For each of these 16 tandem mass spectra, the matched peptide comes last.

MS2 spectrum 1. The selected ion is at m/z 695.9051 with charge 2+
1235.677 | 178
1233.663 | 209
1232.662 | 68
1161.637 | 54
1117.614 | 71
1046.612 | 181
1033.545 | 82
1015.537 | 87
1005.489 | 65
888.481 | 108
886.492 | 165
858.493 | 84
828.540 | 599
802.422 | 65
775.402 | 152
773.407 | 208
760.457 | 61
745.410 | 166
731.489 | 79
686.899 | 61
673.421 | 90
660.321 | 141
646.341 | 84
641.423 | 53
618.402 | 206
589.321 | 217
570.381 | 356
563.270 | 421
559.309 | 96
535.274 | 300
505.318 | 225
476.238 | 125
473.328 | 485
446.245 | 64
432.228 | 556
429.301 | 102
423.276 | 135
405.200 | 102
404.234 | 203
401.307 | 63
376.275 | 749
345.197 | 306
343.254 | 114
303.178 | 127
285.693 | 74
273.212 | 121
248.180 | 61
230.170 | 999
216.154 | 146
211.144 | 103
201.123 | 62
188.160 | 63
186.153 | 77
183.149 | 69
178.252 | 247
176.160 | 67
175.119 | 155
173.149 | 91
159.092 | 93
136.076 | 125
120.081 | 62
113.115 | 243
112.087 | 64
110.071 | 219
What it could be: {"(+229.16)-DSMPLLEK(+229.16)": "near certain"}
Calculated mass: 1389.7943 Da | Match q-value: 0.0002 | Protein: Tetratricopeptide repeat protein 7A (TTC7A, Q9ULT0) | Taxon: Homo sapiens
Peak annotations: 183.15 [PL-CO internal], 211.14 [PL internal], 230.17 [cleaved tag], 345.20 [b1], 376.28 [y1], 404.23 [a2], 432.23 [b2], 505.32 [y2], 535.27 [a3], 563.27 [b3], 618.40 [y3], 660.32 [b4], 686.90 [prec-H2O(2+)], 731.49 [y4], 745.41 [a5], 773.41 [b5], 828.54 [y5], 858.49 [a6], 886.49 [b6], 1015.54 [b7], 1046.61 [y7]

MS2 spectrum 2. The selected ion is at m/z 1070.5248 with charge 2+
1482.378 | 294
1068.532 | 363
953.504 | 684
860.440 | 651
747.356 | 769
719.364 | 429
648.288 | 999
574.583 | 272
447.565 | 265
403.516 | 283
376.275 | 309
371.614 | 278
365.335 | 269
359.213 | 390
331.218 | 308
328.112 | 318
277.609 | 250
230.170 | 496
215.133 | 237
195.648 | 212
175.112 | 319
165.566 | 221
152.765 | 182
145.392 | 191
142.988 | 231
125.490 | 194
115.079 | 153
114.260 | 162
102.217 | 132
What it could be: {"(+229.16)-EC(+57.02)EVLPDDTVSTLYNR": "very likely"}
Calculated mass: 2139.0357 Da | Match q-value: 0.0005 | Protein: Cytosolic 10-formyltetrahydrofolate dehydrogenase (ALDH1L1, O75891) | Taxon: Homo sapiens
Peak annotations: 230.17 [cleaved tag], 328.11 [PDD internal], 331.22 [a1], 359.21 [b1], 648.29 [b3], 719.36 [a4], 747.36 [b4], 860.44 [b5], 953.50 [y8], 1068.53 [y9]

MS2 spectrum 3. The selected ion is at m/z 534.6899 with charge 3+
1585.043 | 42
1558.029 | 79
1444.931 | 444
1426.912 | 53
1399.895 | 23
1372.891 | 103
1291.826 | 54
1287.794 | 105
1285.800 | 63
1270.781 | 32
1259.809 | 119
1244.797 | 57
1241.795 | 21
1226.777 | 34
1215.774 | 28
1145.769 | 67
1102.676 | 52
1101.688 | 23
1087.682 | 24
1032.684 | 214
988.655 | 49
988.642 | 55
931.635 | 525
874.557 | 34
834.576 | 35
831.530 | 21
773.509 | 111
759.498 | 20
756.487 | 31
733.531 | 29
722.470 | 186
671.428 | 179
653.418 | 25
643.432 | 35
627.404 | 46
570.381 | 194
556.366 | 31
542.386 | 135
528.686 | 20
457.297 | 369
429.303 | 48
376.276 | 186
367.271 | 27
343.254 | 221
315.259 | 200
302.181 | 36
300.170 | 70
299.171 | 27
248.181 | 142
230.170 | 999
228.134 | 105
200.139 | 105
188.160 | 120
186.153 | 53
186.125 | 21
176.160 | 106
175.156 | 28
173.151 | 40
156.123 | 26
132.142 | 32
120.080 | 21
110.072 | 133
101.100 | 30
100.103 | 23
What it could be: {"(+229.16)-LNITPTK(+229.16)K(+229.16)": "near certain"}
Calculated mass: 1601.0485 Da | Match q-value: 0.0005 | Protein: Transcription elongation factor SPT6 (SUPT6H, Q7KZ85) | Taxon: Homo sapiens
Peak annotations: 200.14 [NI-CO internal], 228.13 [NI internal], 230.17 [cleaved tag], 315.26 [a1], 343.25 [b1], 367.27 [y2(2+)], 376.28 [y1], 429.30 [a2], 457.30 [b2], 528.69 [prec-H2O(3+)], 542.39 [a3], 556.37 [PTK(+229.16) internal], 570.38 [b3], 643.43 [a4], 653.42 [b4-H2O], 671.43 [b4], 733.53 [y2], 834.58 [y3], 931.64 [y4], 1032.68 [y5], 1145.77 [y6], 1226.78 [b7], 1241.80 [y7-H2O], 1259.81 [y7]

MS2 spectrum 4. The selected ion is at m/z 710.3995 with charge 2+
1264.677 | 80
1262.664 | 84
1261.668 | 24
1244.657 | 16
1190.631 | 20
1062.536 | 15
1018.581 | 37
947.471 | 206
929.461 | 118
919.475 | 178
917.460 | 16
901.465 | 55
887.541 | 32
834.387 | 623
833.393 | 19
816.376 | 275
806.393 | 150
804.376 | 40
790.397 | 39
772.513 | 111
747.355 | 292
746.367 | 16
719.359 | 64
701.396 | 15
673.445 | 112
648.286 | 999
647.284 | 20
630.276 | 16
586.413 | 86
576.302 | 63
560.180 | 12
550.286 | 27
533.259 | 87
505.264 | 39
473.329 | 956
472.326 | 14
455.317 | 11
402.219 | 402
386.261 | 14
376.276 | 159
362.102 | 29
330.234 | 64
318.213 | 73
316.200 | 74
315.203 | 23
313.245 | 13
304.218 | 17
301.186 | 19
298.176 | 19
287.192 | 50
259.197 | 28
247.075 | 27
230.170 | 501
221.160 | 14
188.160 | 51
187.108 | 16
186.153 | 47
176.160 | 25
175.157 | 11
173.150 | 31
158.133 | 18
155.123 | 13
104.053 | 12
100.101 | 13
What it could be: {"(+229.16)-GDMDVSLPK(+229.16)": "near certain"}
Calculated mass: 1418.7845 Da | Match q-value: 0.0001 | Protein: Neuroblast differentiation-associated protein AHNAK (AHNAK, Q09666) | Taxon: Homo sapiens
Peak annotations: 104.05 [immonium M], 187.11 [VS internal], 230.17 [cleaved tag], 247.08 [DM internal], 259.20 [a1], 287.19 [b1], 298.18 [SLP internal], 362.10 [DMD internal], 376.28 [y1], 402.22 [b2], 455.32 [y2-H2O], 473.33 [y2], 505.26 [a3], 533.26 [b3], 586.41 [y3], 630.28 [b4-H2O], 648.29 [b4], 673.45 [y4], 701.40 [prec-H2O(2+)], 719.36 [a5], 747.36 [b5], 772.51 [y5], 806.39 [a6], 816.38 [b6-H2O], 834.39 [b6], 887.54 [y6], 919.48 [a7], 929.46 [b7-H2O], 947.47 [b7], 1018.58 [y7]

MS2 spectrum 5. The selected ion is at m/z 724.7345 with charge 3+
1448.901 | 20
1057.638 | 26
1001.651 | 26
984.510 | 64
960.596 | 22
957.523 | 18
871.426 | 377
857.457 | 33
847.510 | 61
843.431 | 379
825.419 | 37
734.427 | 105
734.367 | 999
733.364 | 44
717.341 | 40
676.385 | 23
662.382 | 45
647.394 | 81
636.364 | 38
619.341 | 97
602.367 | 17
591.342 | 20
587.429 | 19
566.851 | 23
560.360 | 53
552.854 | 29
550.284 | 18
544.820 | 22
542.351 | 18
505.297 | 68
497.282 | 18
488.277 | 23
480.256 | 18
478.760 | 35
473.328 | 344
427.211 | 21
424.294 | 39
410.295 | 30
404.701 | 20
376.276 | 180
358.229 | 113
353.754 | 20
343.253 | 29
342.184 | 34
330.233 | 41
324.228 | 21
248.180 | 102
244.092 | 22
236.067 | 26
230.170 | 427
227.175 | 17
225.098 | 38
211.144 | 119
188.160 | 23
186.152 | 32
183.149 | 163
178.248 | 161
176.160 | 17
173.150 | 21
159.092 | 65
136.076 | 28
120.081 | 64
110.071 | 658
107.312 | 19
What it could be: {"(+229.16)-QFNDHLMPLISSSPK(+229.16)": "near certain"}
Calculated mass: 2171.1815 Da | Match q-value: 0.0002 | Protein: Exocyst complex component 5 (EXOC5, O00471) | Taxon: Homo sapiens
Peak annotations: 110.07 [immonium H], 120.08 [immonium F], 183.15 [PL-CO internal], 211.14 [PL internal], 227.18 [LI internal], 230.17 [cleaved tag], 324.23 [PLI internal], 330.23 [a1], 342.18 [LMP internal], 358.23 [b1], 376.28 [y1], 427.21 [b5-H2O(2+)], 473.33 [y2], 505.30 [b2], 542.35 [y3-H2O], 560.36 [y3], 591.34 [a3], 619.34 [b3], 647.39 [y4], 717.34 [b4-NH3], 734.37 [b4], 734.43 [y5], 843.43 [a5], 847.51 [y6], 871.43 [b5], 960.60 [y7], 984.51 [b6], 1057.64 [y8]

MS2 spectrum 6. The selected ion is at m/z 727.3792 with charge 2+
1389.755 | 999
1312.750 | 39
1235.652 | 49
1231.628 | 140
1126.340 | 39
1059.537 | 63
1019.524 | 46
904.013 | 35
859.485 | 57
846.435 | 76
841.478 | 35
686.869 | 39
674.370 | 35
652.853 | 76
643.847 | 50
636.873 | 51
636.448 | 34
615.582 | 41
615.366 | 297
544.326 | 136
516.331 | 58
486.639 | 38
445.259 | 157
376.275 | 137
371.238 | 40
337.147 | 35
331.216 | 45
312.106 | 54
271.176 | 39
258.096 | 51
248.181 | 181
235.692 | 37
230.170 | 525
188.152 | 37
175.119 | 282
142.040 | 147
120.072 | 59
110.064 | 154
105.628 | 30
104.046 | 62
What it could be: {"(+229.16)-TNVALMC(+57.02)M(+15.99)LR": "near certain"}
Calculated mass: 1452.7454 Da | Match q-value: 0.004 | Protein: U5 small nuclear ribonucleoprotein 200 kDa helicase (SNRNP200, O75643) | Taxon: Homo sapiens
Peak annotations: 175.12 [y1], 230.17 [cleaved tag], 271.18 [y2-NH3], 331.22 [b1], 371.24 [y3-CH4SO], 445.26 [b2], 516.33 [a3], 544.33 [b3], 615.37 [b4], 841.48 [b6-H2O], 846.44 [y7-CH4SO], 859.49 [b6], 1019.52 [b7], 1059.54 [y9-CH4SO]

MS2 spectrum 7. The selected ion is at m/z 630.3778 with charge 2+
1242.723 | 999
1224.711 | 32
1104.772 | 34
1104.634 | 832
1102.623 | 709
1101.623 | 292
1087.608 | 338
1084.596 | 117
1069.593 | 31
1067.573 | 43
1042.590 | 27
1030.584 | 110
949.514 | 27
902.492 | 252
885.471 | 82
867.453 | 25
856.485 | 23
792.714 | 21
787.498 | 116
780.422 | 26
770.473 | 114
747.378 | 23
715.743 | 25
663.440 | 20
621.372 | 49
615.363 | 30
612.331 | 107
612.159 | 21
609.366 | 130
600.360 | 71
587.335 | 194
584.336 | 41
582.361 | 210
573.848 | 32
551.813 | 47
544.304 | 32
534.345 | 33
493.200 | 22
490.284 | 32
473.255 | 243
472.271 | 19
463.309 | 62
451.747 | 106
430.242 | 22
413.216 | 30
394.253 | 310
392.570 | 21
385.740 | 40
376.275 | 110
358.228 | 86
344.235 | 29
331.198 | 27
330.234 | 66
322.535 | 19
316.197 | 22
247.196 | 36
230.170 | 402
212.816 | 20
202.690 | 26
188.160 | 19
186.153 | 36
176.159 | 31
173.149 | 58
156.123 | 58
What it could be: {"(+229.16)-QDRPASK(+229.16)": "near certain"}
Calculated mass: 1258.7399 Da | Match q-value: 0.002
Peak annotations: 230.17 [cleaved tag], 330.23 [a1], 358.23 [b1], 376.28 [y1], 385.74 [y5-NH3(2+)], 394.25 [y5(2+)], 463.31 [y2], 473.26 [b2], 534.35 [y3], 612.33 [b3-NH3], 621.37 [prec-H2O(2+)], 770.47 [y5-NH3], 780.42 [b5-NH3], 787.50 [y5], 867.45 [b6-NH3]

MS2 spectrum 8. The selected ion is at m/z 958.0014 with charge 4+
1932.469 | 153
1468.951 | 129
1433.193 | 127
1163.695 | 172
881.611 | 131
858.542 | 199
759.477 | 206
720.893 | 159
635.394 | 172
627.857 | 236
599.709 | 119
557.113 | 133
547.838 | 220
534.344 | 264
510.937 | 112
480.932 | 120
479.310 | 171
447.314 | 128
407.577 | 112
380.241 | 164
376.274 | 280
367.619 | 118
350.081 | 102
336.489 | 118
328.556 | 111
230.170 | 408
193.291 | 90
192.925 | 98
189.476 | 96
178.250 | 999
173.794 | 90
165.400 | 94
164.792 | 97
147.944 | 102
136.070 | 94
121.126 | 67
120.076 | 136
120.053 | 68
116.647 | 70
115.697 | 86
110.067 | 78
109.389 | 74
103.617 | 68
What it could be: {"(+229.16)-K(+229.16)GDVVHC(+57.02)WYTGTLQDGTVFDTNIQTSAK(+229.16)": "very likely"}
Calculated mass: 3827.9761 Da | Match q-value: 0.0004 | Protein: Peptidyl-prolyl cis-trans isomerase FKBP3 (FKBP3, Q00688) | Taxon: Homo sapiens
Peak annotations: 230.17 [cleaved tag], 376.27 [y1], 380.24 [b3(2+)], 447.31 [y2], 479.31 [b5(2+)], 480.93 [b8(3+)], 534.34 [y3], 547.84 [b6(2+)], 627.86 [b7(2+)], 635.39 [y4], 720.89 [b8(2+)], 759.48 [b3], 858.54 [b4]

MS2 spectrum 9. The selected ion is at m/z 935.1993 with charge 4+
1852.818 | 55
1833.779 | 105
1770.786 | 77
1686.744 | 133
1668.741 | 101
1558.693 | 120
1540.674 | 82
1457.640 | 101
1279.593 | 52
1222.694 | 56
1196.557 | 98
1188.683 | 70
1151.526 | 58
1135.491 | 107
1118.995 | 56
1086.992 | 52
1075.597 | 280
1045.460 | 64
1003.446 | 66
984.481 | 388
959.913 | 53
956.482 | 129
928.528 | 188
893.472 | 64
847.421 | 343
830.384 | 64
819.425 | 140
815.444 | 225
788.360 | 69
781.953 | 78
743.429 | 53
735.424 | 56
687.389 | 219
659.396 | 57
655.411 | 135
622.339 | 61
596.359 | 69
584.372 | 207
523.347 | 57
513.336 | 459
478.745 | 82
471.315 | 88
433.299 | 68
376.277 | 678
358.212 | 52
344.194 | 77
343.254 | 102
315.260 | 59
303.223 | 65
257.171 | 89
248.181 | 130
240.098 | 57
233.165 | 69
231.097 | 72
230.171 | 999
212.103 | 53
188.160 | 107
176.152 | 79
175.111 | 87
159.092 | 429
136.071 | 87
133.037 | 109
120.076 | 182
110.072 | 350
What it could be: {"(+229.16)-LQSEC(+57.02)HPDTC(+57.02)TQM(+15.99)TATEQWIFLC(+57.02)AAHK(+229.16)": "near certain"}
Calculated mass: 3736.7512 Da | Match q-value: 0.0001 | Protein: MOB-like protein phocein (MOB4, Q9Y3A3) | Taxon: Homo sapiens
Peak annotations: 110.07 [immonium H], 159.09 [immonium W], 230.17 [cleaved tag], 231.10 [TE internal], 257.17 [y2(2+)], 315.26 [a1], 343.25 [b1], 376.28 [y1], 471.32 [b2], 513.34 [y2], 584.37 [y3], 655.41 [y4], 659.40 [a4], 687.39 [b4], 815.44 [y5], 819.43 [a5], 847.42 [b5], 893.47 [y13-H2O(2+)], 928.53 [y6], 956.48 [a6], 984.48 [b6], 1003.45 [b15(2+)], 1045.46 [b16-NH3(2+)], 1075.60 [y7], 1188.68 [y8], 1196.56 [b8], 1279.59 [b9-H2O], 1457.64 [b10], 1540.67 [b11-H2O], 1558.69 [b11], 1668.74 [b12-H2O], 1686.74 [b12], 1833.78 [b13]

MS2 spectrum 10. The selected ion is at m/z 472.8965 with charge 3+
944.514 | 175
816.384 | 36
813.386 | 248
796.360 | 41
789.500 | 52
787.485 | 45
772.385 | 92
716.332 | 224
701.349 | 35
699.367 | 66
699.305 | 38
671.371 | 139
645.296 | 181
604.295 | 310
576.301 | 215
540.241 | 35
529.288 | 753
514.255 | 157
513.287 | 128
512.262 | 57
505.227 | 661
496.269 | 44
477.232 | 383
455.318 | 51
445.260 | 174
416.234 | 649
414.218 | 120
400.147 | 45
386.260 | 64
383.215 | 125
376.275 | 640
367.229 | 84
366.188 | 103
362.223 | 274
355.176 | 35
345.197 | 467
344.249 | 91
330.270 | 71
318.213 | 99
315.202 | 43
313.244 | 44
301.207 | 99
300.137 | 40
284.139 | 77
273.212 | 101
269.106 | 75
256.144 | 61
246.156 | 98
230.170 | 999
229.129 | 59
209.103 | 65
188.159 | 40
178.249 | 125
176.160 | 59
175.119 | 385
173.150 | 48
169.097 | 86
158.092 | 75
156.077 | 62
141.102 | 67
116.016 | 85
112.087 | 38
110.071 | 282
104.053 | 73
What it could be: {"(+229.16)-DC(+57.02)VPAMMHAR": "near certain"}
Calculated mass: 1415.6675 Da | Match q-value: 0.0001 | Protein: WASH complex subunit 4 (WASHC4, Q2M389) | Taxon: Homo sapiens
Peak annotations: 104.05 [immonium M], 110.07 [immonium H], 112.09 [immonium R-NH3], 141.10 [PA-CO internal], 158.09 [y1-NH3], 169.10 [PA internal], 175.12 [y1], 209.10 [HA internal], 229.13 [y2-NH3], 230.17 [cleaved tag], 246.16 [y2], 269.11 [MH internal], 300.14 [PAM internal], 345.20 [b1], 366.19 [y3-NH3], 383.22 [y3], 400.15 [MMH internal], 477.23 [a2], 505.23 [b2], 514.26 [y4], 576.30 [a3], 604.30 [b3], 645.30 [y5], 699.31 [y6-NH3], 701.35 [b4], 716.33 [y6], 772.39 [b5], 796.36 [y7-NH3], 813.39 [y7]

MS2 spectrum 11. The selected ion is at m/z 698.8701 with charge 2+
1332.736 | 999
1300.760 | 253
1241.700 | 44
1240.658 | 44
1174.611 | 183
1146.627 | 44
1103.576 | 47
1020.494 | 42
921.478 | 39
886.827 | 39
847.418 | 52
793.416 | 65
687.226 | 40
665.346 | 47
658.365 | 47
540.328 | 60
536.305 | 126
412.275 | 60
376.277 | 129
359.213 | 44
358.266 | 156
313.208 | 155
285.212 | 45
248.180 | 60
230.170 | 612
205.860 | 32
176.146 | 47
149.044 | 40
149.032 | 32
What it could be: {"(+229.16)-M(+15.99)VQQEC(+57.02)K(+229.16)": "very likely"}
Calculated mass: 1395.7256 Da | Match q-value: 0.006 | Protein: Afamin (AFM, P43652) | Taxon: Homo sapiens
Peak annotations: 230.17 [cleaved tag], 358.27 [y1-H2O], 376.28 [y1], 412.28 [b2-CH4SO], 536.31 [y2], 665.35 [y3], 793.42 [y4], 921.48 [y5]

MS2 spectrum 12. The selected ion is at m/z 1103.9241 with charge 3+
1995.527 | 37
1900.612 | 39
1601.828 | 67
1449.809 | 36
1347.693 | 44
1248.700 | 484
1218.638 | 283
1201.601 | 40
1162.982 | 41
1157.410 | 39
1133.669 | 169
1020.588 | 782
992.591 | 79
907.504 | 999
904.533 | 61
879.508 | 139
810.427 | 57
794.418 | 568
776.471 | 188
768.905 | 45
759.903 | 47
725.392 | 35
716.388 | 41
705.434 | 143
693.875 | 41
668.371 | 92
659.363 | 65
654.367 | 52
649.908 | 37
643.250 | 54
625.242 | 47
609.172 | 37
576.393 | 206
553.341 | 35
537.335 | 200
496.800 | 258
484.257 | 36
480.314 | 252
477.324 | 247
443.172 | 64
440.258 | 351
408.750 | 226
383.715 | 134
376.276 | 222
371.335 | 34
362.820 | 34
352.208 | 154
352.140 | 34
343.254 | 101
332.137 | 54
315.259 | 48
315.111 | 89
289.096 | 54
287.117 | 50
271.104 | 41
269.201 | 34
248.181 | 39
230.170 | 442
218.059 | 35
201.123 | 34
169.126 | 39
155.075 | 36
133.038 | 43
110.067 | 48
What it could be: {"(+229.16)-LHGPC(+57.02)LIIDSNSTILVEPGC(+57.02)QAEVTK(+229.16)": "near certain"}
Calculated mass: 3308.7514 Da | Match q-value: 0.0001 | Protein: 5-oxoprolinase (OPLAH, O14841) | Taxon: Homo sapiens
Peak annotations: 201.12 [VT internal], 218.06 [GC(+57.02) internal], 230.17 [cleaved tag], 289.10 [C(+57.02)Q internal], 315.11 [GPC(+57.02) internal], 315.26 [a1], 343.25 [b1], 376.28 [y1], 443.17 [PGC(+57.02)Q internal], 477.32 [y2], 480.31 [b2], 484.26 [PC(+57.02)LI internal], 537.34 [b3], 576.39 [y3], 643.25 [PGC(+57.02)QAE internal], 659.36 [b10-H2O(2+)], 668.37 [b10(2+)], 705.43 [y4], 716.39 [b11-H2O(2+)], 725.39 [b11(2+)], 759.90 [b12-H2O(2+)], 768.91 [b12(2+)], 776.47 [y5], 794.42 [b5], 810.43 [b13-H2O(2+)], 879.51 [a6], 904.53 [y6], 907.50 [b6], 992.59 [a7], 1020.59 [b7], 1133.67 [b8], 1201.60 [y9-NH3], 1218.64 [y9], 1248.70 [b9]

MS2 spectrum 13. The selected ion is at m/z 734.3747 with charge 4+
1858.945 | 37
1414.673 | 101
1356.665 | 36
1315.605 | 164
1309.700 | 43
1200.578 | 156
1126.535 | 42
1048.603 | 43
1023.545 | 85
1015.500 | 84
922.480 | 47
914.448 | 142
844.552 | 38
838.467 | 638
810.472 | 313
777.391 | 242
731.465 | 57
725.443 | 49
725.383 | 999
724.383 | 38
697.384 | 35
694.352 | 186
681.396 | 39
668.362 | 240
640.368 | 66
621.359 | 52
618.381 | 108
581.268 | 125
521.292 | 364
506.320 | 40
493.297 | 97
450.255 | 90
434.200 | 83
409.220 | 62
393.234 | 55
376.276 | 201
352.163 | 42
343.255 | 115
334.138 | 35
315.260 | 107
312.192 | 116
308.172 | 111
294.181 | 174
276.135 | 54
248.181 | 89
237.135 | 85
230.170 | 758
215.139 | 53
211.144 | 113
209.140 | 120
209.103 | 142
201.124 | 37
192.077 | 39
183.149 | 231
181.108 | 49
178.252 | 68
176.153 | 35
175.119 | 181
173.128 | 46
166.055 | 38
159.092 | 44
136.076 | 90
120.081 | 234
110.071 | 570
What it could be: {"(+229.16)-YGAFGLPITVAHVDGQTHM(+15.99)LFGSDR": "very likely"}
Calculated mass: 2933.4697 Da | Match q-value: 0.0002 | Protein: Glutathione S-transferase kappa 1 (GSTK1, Q9Y2Q3) | Taxon: Homo sapiens
Peak annotations: 110.07 [immonium H], 120.08 [immonium F], 136.08 [immonium Y], 173.13 [TV-CO internal], 175.12 [y1], 181.11 [AH-CO internal], 183.15 [LP-CO internal], 201.12 [TV internal], 209.10 [AH internal], 209.14 [HV-CO internal], 211.14 [LP internal], 215.14 [IT internal], 230.17 [cleaved tag], 237.14 [HV internal], 276.14 [GAF internal], 294.18 [PIT-H2O internal], 308.17 [VAH internal], 312.19 [PIT internal], 352.16 [HVD internal], 393.23 [b1], 409.22 [TVAH internal], 434.20 [y4], 450.26 [b2], 493.30 [a3], 521.29 [b3], 581.27 [y5], 640.37 [a4], 668.36 [b4], 694.35 [y6], 697.38 [a5], 725.38 [b5], 777.39 [y7-CH4SO], 810.47 [a6], 838.47 [b6], 914.45 [y8-CH4SO], 1015.50 [y9-CH4SO], 1048.60 [b8], 1200.58 [y11-CH4SO], 1315.61 [y12-CH4SO], 1414.67 [y13-CH4SO]

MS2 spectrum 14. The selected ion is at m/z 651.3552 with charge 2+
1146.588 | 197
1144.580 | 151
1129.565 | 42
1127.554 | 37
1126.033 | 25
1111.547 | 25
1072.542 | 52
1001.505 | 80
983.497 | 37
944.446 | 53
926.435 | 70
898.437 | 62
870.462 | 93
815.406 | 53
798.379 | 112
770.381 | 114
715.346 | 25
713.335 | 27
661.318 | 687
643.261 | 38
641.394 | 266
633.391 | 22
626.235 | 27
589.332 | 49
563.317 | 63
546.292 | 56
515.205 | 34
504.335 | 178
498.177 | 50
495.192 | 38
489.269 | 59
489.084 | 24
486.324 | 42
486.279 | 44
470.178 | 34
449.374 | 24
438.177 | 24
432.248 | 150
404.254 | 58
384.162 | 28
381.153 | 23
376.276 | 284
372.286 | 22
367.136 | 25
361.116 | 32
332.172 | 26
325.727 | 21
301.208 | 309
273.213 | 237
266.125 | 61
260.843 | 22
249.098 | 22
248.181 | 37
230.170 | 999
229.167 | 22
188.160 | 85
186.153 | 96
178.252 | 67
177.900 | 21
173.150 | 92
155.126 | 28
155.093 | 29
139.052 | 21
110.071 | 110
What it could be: {"(+229.16)-AMGGDHQK(+229.16)": "near certain"}
Calculated mass: 1300.6964 Da | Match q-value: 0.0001 | Protein: A-kinase anchor protein 12 (AKAP12, Q02952) | Taxon: Homo sapiens
Peak annotations: 110.07 [immonium H], 230.17 [cleaved tag], 266.13 [HQ internal], 273.21 [a1], 301.21 [b1], 361.12 [MGGD internal], 367.14 [GGDH internal], 376.28 [y1], 381.15 [DHQ internal], 404.25 [a2], 432.25 [b2], 486.32 [y2-H2O], 489.27 [b3], 504.34 [y2], 546.29 [b4], 641.39 [y3], 661.32 [b5], 770.38 [a6], 798.38 [b6], 870.46 [y6], 898.44 [a7], 926.44 [b7], 983.50 [y7-H2O], 1001.51 [y7]

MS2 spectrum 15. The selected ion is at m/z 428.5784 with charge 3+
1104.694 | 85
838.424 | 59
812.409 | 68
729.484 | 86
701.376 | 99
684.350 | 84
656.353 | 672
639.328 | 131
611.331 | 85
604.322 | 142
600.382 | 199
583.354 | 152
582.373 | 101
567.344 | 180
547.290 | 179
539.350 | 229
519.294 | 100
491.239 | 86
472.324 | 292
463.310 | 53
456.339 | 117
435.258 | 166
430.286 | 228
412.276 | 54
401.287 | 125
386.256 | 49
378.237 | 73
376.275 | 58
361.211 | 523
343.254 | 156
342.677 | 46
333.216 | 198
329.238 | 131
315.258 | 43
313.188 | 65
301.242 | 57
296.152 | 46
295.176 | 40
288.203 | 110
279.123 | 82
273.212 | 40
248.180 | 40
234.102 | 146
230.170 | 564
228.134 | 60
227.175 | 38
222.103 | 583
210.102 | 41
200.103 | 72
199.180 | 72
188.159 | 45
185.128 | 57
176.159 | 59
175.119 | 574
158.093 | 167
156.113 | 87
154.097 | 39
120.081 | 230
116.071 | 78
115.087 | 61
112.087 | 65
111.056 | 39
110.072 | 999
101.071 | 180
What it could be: {"(+229.16)-MWHQALLR": "near certain"}
Calculated mass: 1282.7171 Da | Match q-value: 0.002 | Protein: Lysosomal protective protein (CTSA, P10619) | Taxon: Homo sapiens
Peak annotations: 101.07 [immonium Q], 110.07 [immonium H], 112.09 [immonium R-NH3], 158.09 [y1-NH3], 175.12 [y1], 185.13 [AL internal], 199.18 [LL-CO internal], 200.10 [QA internal], 227.18 [LL internal], 230.17 [cleaved tag], 288.20 [y2], 313.19 [QAL internal], 333.22 [a1], 342.68 [b3(2+)], 361.21 [b1], 401.29 [y3], 472.32 [y4], 519.29 [a2], 547.29 [b2], 583.35 [y5-NH3], 600.38 [y5], 656.35 [a3], 684.35 [b3], 812.41 [b4]

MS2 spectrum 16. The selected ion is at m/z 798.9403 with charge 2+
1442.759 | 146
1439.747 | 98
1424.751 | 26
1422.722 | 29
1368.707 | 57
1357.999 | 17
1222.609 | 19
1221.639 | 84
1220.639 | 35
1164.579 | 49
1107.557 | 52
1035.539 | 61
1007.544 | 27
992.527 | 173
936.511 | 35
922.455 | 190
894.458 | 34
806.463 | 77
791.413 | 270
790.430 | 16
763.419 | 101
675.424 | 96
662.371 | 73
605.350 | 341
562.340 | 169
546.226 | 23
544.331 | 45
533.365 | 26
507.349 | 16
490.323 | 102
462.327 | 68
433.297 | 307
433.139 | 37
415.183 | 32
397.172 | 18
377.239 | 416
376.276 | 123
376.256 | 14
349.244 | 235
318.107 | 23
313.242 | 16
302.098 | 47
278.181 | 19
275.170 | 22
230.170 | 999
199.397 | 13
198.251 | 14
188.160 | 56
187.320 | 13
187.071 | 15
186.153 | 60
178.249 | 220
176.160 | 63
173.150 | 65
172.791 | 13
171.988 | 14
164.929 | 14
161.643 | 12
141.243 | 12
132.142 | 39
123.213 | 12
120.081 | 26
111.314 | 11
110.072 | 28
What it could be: {"(+229.16)-FIDGEMIEGK(+229.16)": "near certain"}
Calculated mass: 1595.8635 Da | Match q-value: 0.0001 | Protein: Histone-lysine N-methyltransferase SETD7 (SETD7, Q8WTS6) | Taxon: Homo sapiens
Peak annotations: 120.08 [immonium F], 187.07 [GE internal], 230.17 [cleaved tag], 302.10 [DGE internal], 349.24 [a1], 376.28 [y1], 377.24 [b1], 415.18 [IDGE internal], 433.14 [DGEM internal], 433.30 [y2], 462.33 [a2], 490.32 [b2], 544.33 [y3-H2O], 562.34 [y3], 605.35 [b3], 662.37 [b4], 675.42 [y4], 763.42 [a5], 790.43 [prec-NH3(2+)], 791.41 [b5], 806.46 [y5], 894.46 [a6], 922.46 [b6], 992.53 [y7], 1007.54 [a7], 1035.54 [b7], 1107.56 [y8], 1164.58 [b8], 1220.64 [y9]

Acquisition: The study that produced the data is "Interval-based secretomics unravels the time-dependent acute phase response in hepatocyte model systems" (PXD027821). The sample was prepared from Homo sapiens. The study measures time-resolved protein secretion of the hepatocyte cell lines HepG2 and HepaRG after acute-phase stimulation with IL1b or IL6, using short serum-free collection windows over several days. It also tests ADAM and matrix metalloprotease inhibitors, such as TAPI-0, for their effect on cell surface shedding. Samples were multiplexed with TMT labels. Digestion: trypsin. Instrument for these spectra: Q Exactive.